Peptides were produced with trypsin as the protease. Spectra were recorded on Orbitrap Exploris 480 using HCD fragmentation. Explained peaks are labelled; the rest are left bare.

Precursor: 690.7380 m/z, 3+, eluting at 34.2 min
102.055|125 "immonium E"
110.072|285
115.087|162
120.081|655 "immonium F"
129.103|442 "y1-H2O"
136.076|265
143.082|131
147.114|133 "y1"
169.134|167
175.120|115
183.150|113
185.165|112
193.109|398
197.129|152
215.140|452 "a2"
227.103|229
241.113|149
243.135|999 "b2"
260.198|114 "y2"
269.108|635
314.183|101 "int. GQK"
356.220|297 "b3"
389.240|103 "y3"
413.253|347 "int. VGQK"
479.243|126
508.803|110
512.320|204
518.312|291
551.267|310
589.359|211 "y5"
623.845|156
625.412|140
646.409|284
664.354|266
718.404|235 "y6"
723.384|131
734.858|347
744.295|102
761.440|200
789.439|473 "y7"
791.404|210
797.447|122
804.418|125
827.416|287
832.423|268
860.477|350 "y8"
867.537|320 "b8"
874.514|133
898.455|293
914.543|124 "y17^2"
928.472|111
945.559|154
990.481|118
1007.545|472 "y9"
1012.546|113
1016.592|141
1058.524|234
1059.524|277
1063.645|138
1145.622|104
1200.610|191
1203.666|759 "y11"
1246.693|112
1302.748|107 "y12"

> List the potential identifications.
LEIVGQKVPVFAAETVEIK (confidence 99%)
Probable second peptide in the scan: AAEDKFGLPEIAYISTESK (3+, m/z 690.36): b2 (143.082); y5 (551.267); y6 (664.354); y7 (827.416); b8 (832.423); y8 (898.455); b10 (1058.524)